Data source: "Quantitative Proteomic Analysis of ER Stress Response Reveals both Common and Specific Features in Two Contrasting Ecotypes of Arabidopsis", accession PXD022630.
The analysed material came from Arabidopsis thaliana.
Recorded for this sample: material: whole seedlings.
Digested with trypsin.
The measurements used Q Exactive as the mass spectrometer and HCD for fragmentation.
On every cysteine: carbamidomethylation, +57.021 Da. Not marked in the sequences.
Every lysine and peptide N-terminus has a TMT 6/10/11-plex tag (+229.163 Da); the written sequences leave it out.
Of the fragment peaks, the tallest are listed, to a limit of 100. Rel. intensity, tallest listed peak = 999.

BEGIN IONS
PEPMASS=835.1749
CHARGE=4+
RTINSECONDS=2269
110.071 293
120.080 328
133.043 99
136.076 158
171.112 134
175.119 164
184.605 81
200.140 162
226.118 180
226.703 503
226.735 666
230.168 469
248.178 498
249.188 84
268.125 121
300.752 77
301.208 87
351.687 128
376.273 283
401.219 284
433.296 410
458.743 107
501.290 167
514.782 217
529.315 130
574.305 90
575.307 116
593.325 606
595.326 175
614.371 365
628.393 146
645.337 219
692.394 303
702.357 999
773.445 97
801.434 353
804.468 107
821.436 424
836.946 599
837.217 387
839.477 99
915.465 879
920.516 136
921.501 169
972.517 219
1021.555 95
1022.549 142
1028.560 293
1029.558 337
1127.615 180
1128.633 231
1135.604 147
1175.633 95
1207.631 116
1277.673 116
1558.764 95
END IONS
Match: AADSAGVNIVPTSFGSVEEAGQTVEVCGK
P(correct): 0.99
Could also be: nothing close
PTMs: only the fixed ones | Elemental formula: C137[13C]8H235N35[15N]2O50S | Precursor error: -6.2 ppm | Intensity explained: 51% | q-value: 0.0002 | Precursor neutral mass: 3336.670 Da | Order taken from the database: A2-S4, P11-E19, A20-G21
Peaks accounted for: imm. F 120.080 | imm. C(cam) 133.043 | whole tag 230.168 | b1 301.208 | y1 376.273 | y2 433.296 | b4 574.305 | y8++ 575.307 | y3 593.325 | b5 645.337 | y4 692.394 | b6 702.357 | b7 801.434 | y5 821.436 | b8 915.465 | y6 920.516 | y7 1021.555 | b9 1028.560 | b9 M+1 1029.558 | b10 1127.615 | b10 M+1 1128.633 | b11-NH3 1207.631 | y10 1277.673